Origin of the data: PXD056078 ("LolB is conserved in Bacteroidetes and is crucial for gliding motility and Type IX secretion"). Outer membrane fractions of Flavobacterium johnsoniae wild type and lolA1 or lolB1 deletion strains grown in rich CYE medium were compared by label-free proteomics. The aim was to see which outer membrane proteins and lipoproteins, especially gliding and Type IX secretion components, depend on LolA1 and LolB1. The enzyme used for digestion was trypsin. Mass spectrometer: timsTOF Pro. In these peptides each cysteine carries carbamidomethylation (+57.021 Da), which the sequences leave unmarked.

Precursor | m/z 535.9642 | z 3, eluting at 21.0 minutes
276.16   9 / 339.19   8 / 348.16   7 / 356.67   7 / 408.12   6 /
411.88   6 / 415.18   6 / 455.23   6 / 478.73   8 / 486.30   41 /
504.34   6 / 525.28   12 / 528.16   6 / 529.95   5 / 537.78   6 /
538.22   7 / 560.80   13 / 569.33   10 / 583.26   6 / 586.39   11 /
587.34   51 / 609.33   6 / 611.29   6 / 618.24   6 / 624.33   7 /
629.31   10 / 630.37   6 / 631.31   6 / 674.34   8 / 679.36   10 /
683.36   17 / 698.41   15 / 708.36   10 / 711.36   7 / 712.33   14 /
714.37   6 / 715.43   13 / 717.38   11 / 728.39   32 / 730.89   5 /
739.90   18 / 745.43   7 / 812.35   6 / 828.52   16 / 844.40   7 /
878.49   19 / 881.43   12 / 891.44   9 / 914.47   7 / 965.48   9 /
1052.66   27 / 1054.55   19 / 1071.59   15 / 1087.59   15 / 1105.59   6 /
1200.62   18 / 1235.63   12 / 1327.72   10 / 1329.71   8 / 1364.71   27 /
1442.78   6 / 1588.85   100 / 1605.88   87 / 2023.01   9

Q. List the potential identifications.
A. KIEEEVYKTPIEK
Match confidence: confident

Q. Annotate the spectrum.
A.
mz,ion
486.30,y4
529.95,parent-H2O+++
560.80,b9++
569.33,y5-H2O
587.34,y5
609.33,b10++
629.31,b5
674.34,y11-NH3++
698.41,y6-NH3
711.36,b6-NH3
715.43,y6
728.39,b6
730.89,y12-NH3++
878.49,y7
891.44,b7
1200.62,b10-NH3
1235.63,y10
1364.71,y11
1605.88,parent

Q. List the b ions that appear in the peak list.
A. b5, b6, b7, b9 and b10.